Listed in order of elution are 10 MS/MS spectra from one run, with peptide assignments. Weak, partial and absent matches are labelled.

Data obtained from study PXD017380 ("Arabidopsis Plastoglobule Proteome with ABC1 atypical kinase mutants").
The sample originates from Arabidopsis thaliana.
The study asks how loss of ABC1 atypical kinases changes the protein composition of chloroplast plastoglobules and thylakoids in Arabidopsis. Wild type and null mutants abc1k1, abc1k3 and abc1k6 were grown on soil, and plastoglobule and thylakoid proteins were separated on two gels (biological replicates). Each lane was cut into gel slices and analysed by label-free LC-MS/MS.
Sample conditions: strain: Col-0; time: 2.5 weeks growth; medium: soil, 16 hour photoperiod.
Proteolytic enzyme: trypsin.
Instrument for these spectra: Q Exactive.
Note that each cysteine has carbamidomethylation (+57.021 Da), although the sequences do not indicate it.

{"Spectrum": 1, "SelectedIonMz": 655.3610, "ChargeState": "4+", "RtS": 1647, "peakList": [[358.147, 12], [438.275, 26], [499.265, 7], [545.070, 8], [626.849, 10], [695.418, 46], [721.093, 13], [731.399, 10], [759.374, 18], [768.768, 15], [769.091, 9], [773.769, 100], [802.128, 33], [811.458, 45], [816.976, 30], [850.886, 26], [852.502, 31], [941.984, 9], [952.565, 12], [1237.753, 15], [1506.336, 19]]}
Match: GEICNVNKAGSVGIVVRDPSKPPPK
Estimated confidence: strong
Could also be: none
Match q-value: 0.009
Observed mass: 2617.415 Da
Peaks accounted for: 773.769 (y22+++), 695.418 (y13++), 811.458 (y23+++), 852.502 (y17++), 816.976 (y16++), 438.275 (y4+)

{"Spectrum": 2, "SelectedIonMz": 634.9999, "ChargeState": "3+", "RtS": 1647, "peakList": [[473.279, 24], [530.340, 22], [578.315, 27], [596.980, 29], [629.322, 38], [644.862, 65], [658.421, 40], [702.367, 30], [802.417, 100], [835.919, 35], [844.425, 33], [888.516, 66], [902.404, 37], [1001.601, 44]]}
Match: NGKAEDTGELTEKEIIR
Estimated confidence: strong
Could also be: none
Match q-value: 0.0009
Observed mass: 1901.978 Da
Peaks accounted for: 802.417 (y14++), 888.516 (y7+), 644.862 (y11++), 1001.601 (y8+), 658.421 (y5+), 629.322 (precursor-NH3+++), 702.367 (y12++), 596.980 (y16+++), 530.340 (y4+)

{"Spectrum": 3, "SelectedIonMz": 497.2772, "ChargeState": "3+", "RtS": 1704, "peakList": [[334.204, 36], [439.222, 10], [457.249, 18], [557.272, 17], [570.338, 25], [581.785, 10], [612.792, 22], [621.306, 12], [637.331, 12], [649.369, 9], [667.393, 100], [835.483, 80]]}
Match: LQSQPTPAPGQLPR
Estimated confidence: strong
Could also be: none
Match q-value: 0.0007
Observed mass: 1488.810 Da
Peaks accounted for: 667.393 (y6+), 835.483 (y8+), 334.204 (y6++), 570.338 (y5+), 457.249 (b4+), 637.331 (b6-H2O+)

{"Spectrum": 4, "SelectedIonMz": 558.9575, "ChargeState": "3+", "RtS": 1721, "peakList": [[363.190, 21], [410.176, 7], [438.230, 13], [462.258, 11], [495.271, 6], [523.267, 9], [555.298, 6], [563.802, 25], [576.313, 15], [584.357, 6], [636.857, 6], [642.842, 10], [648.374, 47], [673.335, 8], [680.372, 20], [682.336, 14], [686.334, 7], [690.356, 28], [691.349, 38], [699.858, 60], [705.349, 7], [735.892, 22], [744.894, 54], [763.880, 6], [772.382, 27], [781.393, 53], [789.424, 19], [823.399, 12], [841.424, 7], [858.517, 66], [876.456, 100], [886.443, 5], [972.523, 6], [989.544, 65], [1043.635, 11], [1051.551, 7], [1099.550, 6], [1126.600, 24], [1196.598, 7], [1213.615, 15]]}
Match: LYNGTHLSVNNVTSR
Estimated confidence: very strong
Could also be: none
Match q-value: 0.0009
Observed mass: 1673.851 Da
Peaks accounted for: 876.456 (y8+), 989.544 (y9+), 699.858 (y13++), 781.393 (y14++), 691.349 (y13-NH3++), 690.356 (y6+), 563.802 (y10++), 1126.600 (y10+), 789.424 (y7+), 1213.615 (b11+), 576.313 (y5+), 642.842 (y12++), 673.335 (y6-NH3+), 686.334 (b6+), 410.176 (internal NGTH), 495.271 (y9++), 555.298 (y10-NH3++), 972.523 (y9-NH3+), 1099.550 (b10+), 886.443 (b8+)

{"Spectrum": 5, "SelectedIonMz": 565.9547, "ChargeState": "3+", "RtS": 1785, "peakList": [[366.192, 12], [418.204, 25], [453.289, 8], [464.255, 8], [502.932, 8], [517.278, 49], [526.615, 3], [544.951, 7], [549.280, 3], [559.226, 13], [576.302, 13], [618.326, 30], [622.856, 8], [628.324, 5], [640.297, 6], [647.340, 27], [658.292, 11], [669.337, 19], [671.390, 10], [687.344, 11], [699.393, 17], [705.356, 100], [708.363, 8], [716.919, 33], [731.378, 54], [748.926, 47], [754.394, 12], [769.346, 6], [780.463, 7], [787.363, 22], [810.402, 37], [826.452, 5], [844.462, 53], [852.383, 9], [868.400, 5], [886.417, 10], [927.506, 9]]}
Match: KQLM(ox)VDLM(ox)STVENR
Estimated confidence: strong
Could also be: none
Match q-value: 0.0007
Observed mass: 1694.842 Da
Peaks accounted for: 705.356 (y6+), 731.378 (b6+), 844.462 (b7+), 517.278 (b4+), 618.326 (y5+), 418.204 (y3+), 366.192 (b6++), 687.344 (y6-H2O+), 852.383 (y7+), 780.463 (b7-CH4SO+), 826.452 (b7-H2O+)
Further peaks fit a co-eluting peptide: DLKEGDEVYANVSEK, charge 3, m/z 565.94; its peaks: 576.302 (y5+), 647.340 (y6+), 810.402 (y7+), 886.417 (b8+)

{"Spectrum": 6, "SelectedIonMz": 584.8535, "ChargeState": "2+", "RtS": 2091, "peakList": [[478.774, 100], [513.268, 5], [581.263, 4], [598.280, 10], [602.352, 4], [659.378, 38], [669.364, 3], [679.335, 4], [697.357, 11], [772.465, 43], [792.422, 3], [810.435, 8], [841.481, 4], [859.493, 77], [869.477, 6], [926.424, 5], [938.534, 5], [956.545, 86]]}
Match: VLPSIGNEVLK
Estimated confidence: very strong
Could also be: none
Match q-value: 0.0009
Observed mass: 1167.692 Da
Peaks accounted for: 478.774 (y9++), 956.545 (y9+), 859.493 (y8+), 772.465 (y7+), 659.378 (y6+), 810.435 (b8+), 938.534 (y9-H2O+), 841.481 (y8-H2O+), 602.352 (y5+), 792.422 (b8-H2O+)

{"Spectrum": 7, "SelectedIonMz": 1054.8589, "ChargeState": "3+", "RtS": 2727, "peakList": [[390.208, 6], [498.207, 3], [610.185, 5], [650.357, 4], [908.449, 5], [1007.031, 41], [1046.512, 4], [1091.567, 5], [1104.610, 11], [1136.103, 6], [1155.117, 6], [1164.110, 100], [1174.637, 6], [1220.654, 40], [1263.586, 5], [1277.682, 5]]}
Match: ADEM(ox)M(ox)LIGSGIPIRPVIQWDEEFIGEGK
Estimated confidence: weak
Could also be: none
Observed mass: 3161.555 Da
Peaks accounted for: 1164.110 (y21++), 1007.031 (y17++), 1220.654 (y22++), 390.208 (y4+), 1155.117 (y21-H2O++), 908.449 (y8+), 610.185 (b5+), 650.357 (y6+)

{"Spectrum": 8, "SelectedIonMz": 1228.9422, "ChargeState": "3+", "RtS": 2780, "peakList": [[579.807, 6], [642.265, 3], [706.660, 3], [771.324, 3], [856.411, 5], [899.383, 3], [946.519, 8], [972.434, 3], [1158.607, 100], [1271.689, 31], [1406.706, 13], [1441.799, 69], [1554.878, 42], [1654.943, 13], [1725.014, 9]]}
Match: VATEDASSLSTGDVADDYYAVLGLLPDATQEEIKK
Estimated confidence: weak
Could also be: none
Observed mass: 3683.805 Da
Peaks accounted for: 1158.607 (y10+), 1441.799 (y13+), 1554.878 (y14+), 1271.689 (y11+), 1725.014 (y16+), 946.519 (y8+), 579.807 (y10++), 856.411 (b9-H2O+)

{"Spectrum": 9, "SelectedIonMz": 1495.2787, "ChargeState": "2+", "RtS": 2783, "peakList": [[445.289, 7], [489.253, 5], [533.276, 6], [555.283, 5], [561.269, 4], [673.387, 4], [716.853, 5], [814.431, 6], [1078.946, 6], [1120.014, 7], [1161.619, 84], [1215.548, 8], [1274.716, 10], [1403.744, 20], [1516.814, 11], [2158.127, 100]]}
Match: FEQGVIGTPQLTDSIEIPEYVEVLGQK
Estimated confidence: strong
Could also be: none
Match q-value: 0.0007
Observed mass: 2988.543 Da
Peaks accounted for: 2158.127 (y19+), 1161.619 (y10+), 1403.744 (y12+), 1516.814 (y13+), 1274.716 (y11+), 533.276 (a5+), 555.283 (internal PQLTD), 673.387 (y6+), 561.269 (b5+)

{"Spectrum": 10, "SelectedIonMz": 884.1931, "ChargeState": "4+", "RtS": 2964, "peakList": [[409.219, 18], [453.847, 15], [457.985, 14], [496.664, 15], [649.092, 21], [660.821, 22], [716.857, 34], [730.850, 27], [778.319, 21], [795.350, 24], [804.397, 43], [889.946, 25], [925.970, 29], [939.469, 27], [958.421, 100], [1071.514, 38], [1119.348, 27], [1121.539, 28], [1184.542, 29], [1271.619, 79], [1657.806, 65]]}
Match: HDDYKFNGLAWLFLGVPTTSSLLYQEEFDK
Estimated confidence: weak
Could also be: none
Observed mass: 3532.743 Da
Peaks accounted for: 958.421 (y7+), 1271.619 (y10+), 1657.806 (y14+), 804.397 (b13++), 1071.514 (y8+), 730.850 (b12++), 795.350 (y6+), 778.319 (y6-NH3+)